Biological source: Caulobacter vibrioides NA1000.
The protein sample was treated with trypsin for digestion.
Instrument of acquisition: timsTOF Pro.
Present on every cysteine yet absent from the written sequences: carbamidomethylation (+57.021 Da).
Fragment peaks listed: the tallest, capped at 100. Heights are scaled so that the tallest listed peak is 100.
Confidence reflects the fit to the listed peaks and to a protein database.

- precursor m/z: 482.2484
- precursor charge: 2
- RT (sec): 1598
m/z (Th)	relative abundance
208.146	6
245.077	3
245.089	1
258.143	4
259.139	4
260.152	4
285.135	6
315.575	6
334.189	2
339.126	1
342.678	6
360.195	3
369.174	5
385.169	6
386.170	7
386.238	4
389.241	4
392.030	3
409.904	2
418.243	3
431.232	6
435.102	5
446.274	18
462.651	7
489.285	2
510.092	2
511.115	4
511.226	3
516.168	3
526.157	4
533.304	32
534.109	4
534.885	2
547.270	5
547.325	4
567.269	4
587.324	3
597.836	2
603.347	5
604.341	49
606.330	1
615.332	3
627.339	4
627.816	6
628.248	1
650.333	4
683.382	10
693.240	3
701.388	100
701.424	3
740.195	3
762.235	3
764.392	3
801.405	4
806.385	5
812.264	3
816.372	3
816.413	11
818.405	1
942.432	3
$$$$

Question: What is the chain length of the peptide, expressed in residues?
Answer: Residues: 9.

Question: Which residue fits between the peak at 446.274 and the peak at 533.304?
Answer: The spacing of 87.030 matches serine (S), whose residue mass is 87.032.

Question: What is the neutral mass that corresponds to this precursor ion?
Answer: In daltons, 962.482, from (m/z − 1.00728) × 2.

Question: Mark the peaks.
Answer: {"y4": 446.274, "y5": 533.304, "y6": 604.341, "y7": 701.388, "y8": 816.413, "y2-NH3": 259.139, "y6-NH3": 587.324, "y7-H2O": 683.382, "b2-H2O": 245.089, "internal SGI": 258.143}

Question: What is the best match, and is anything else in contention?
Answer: {"FDPASGITR": 0.99}

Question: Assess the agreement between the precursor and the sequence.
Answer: Error +0.1 ppm vs. calculated m/z 482.2483.

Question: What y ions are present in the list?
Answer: y4, y5, y6, y7 and y8.